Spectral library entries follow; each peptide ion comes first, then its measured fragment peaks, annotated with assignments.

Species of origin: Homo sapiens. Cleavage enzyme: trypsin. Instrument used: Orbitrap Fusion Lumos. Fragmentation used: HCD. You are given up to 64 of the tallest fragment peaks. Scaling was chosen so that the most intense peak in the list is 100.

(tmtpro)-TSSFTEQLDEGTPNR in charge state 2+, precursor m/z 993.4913
110.387 2
175.119 5 y1
178.400 6
178.405 100
178.412 80
178.416 6
199.789 2
230.170 5
233.180 2
274.186 5
305.214 4 intact tag
323.224 3
369.188 4 y3-NH3
386.213 4 y3
406.261 3 b1
449.268 2
503.278 3
544.282 8 y5
580.327 2 b3
673.325 14 y6
727.394 2 b4
763.440 2
763.940 3
828.440 3 b5
847.429 3
901.438 2 y8
928.833 3
946.495 11
952.481 2
957.478 2 b6
960.984 4
961.484 40
971.474 4
975.468 5
984.483 5 precursor-H2O++
1029.493 3 y9
1039.464 2
1075.537 2
1085.540 4 b7
1139.535 2
1158.537 2 y10
1175.563 2
1234.139 3
1247.607 3
1259.585 2 y11
1313.651 6 b9
1406.645 3 y12
1419.685 6
1534.707 2
1580.715 4 y14
1600.764 2 b12
1681.755 3
1747.818 2
1760.827 6
1763.838 3
1765.843 5
1766.839 8
1786.836 2
1812.830 3
1820.570 7
1823.839 2
1824.827 10
1828.841 10
1830.847 18
Match confidence: almost certain, 99%